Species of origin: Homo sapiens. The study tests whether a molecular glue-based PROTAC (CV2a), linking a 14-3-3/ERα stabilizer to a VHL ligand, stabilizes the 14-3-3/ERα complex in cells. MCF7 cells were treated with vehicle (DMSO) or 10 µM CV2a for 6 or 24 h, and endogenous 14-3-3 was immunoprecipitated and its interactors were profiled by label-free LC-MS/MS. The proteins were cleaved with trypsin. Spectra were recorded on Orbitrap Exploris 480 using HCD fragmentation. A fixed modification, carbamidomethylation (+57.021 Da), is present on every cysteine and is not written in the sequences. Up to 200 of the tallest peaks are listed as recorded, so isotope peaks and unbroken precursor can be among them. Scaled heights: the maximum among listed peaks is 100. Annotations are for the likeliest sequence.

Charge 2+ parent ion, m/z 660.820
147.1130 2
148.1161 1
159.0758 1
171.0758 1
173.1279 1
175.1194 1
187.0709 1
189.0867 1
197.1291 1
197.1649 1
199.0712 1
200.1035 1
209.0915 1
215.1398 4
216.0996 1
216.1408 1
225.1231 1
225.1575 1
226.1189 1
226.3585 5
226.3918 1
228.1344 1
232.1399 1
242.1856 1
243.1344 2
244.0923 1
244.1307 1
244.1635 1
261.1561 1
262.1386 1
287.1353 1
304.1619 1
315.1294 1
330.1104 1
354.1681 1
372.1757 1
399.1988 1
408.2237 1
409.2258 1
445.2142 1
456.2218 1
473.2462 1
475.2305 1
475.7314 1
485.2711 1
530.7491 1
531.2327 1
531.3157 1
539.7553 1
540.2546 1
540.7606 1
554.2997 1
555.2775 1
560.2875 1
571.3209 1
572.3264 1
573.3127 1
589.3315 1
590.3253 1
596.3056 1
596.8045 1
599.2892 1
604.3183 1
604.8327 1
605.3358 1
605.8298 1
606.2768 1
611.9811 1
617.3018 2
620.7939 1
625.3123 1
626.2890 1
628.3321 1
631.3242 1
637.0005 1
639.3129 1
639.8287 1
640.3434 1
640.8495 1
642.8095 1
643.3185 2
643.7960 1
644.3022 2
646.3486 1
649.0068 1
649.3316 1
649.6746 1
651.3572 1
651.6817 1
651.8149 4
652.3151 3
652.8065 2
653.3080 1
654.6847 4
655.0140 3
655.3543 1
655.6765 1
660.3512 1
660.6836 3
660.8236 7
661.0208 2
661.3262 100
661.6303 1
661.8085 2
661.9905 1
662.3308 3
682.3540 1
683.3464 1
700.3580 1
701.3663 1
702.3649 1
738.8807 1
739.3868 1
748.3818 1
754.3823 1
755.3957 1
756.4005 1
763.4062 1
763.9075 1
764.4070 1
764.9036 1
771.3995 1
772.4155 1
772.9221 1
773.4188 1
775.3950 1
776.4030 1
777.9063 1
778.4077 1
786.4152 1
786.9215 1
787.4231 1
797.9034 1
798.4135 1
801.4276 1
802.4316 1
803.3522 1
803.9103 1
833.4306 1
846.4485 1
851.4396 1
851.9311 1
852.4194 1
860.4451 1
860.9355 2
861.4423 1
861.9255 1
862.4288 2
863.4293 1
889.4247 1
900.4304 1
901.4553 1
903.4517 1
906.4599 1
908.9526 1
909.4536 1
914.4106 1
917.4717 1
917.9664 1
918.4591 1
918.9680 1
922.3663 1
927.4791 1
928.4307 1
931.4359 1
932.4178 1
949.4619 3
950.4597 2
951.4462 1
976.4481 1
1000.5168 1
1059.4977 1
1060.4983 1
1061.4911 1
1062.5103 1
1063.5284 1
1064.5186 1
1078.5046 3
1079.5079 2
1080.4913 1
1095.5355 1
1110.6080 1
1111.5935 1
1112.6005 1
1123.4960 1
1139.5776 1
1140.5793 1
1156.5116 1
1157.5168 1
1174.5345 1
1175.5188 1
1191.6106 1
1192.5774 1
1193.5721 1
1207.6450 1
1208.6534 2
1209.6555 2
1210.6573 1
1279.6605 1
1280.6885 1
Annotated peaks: 147.1130 y1, 148.1161 y1 iso1, 215.1398 a2, 216.1408 a2 iso1, 225.1231 b2-H2O, 243.1344 b2, 244.1307 y2-H2O, 262.1386 y2, 354.1681 b3-H2O, 372.1757 b3, 475.2305 y8++, 475.7314 y8++ iso1, 530.7491 y9-H2O++, 539.7553 y9++, 540.2546 y9++ iso1, 540.7606 y9++ iso2, 646.3486 y5, 651.8149 prec-H2O++, 652.3151 prec-H2O++ iso1, 660.8236 prec++, 775.3950 y6, 776.4030 y6 iso1, 862.4288 y7, 863.4293 y7 iso1, 949.4619 y8, 950.4597 y8 iso1, 1059.4977 b9, 1060.4983 y9-H2O, 1078.5046 y9, 1079.5079 y9 iso1, 1156.5116 b10-H2O, 1157.5168 b10-H2O iso1, 1174.5345 b10
Best match: ELESSEDRLDK
Assignment confidence: confident, 99%
Modifications: none | Elemental formula: C53H89N15O24 | Explained intensity: 18% | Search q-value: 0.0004 | Species: Homo sapiens | Residues whose order the peaks leave open: E1-L2, D7-L9